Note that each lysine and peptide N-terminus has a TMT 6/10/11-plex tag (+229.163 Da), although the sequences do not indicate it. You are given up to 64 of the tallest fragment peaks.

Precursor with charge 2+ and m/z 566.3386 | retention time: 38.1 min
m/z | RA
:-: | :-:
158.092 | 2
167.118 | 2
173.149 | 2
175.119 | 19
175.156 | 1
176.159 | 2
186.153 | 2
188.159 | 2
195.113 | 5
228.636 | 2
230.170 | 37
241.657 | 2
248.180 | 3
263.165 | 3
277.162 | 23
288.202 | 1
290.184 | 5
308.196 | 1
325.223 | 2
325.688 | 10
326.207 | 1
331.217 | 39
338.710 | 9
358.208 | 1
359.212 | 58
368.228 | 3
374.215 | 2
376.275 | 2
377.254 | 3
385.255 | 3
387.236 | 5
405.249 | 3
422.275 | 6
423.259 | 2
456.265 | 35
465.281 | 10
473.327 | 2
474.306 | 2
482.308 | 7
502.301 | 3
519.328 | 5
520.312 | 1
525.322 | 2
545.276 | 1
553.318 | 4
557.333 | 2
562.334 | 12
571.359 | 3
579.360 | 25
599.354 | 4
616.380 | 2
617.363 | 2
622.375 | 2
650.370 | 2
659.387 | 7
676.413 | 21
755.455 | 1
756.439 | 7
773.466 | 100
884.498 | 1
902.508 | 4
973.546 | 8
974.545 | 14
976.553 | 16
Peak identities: 175.119 [y1] | 288.202 [y2] | 385.255 [y3] | 482.308 [y4] | 241.657 [y4²⁺] | 579.360 [y5] | 290.184 [y5²⁺] | 676.413 [y6] | 338.710 [y6²⁺] | 773.466 [y7] | 387.236 [y7²⁺] | 359.212 [b1] | 456.265 [b2] | 553.318 [b3] | 650.370 [b4] | 158.092 [y1-NH3] | 368.228 [y3-NH3] | 465.281 [y4-NH3] | 562.334 [y5-NH3] | 659.387 [y6-NH3] | 756.439 [y7-NH3] | 331.217 [a1] | 525.322 [a3] | 622.375 [a4] | 557.333 [prec-H2O²⁺] | 167.118 [internal PP-CO] | 195.113 [internal PP] | 308.196 [internal PPI] | 405.249 [internal PPPI] | 502.301 [internal PPPPI] | 599.354 [internal PPPPPI] | 230.170 [intact tag]
Matches:
#1 EPPPPPIR | confident
Modifications: only the fixed ones | Formula: C50[13C]4H87N12[15N]O13 | Theoretical neutral mass: 1130.6651 Da | Intensity explained: 77% | Backbone bonds with an ion: 7 of 7 | Residues whose order the peaks leave open: none

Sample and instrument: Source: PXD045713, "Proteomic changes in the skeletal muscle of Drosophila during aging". Taxonomy: Drosophila melanogaster. Experimental condition: run type: fraction series; strain: w1118; material: thorax (skeletal muscle), male; mixed conditions: age 1 week and 8 weeks; fraction: 5. The enzyme used for digestion was trypsin. These are HCD spectra acquired on Orbitrap Fusion.